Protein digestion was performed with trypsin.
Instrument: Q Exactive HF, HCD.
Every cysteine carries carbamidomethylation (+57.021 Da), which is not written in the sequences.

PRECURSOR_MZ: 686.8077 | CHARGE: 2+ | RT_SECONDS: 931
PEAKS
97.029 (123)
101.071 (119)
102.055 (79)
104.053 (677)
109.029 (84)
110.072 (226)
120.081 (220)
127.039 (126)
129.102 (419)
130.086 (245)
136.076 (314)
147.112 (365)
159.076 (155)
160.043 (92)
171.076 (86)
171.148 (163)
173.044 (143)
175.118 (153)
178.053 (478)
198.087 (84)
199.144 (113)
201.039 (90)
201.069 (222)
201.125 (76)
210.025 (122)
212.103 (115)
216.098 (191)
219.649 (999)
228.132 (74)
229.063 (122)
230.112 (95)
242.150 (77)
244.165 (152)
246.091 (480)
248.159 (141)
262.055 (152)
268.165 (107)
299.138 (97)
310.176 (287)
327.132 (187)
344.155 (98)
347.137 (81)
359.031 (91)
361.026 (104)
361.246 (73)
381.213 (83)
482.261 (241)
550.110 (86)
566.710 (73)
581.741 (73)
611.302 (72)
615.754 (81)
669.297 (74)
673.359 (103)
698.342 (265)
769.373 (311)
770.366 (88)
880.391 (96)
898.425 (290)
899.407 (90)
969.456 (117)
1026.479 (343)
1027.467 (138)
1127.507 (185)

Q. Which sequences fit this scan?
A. MNTGAEASETAYK
Estimated confidence: 99%

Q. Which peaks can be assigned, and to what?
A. {"104.053": "M immonium", "246.091": "b(2)", "129.102": "y(1)-H2O", "147.112": "y(1)", "1026.479": "y(10)", "136.076": "Y immonium", "769.373": "y(7)", "898.425": "y(8)", "310.176": "y(2)", "698.342": "y(6)", "130.086": "y(1)-NH3", "482.261": "y(4)", "1127.507": "y(11)", "229.063": "b(2)-NH3", "969.456": "y(9)", "212.103": "internal TGA-H2O", "344.155": "internal NTGA", "880.391": "y(8)-H2O", "230.112": "internal TGA", "381.213": "y(3)", "347.137": "b(3)", "102.055": "E immonium", "611.302": "y(5)"}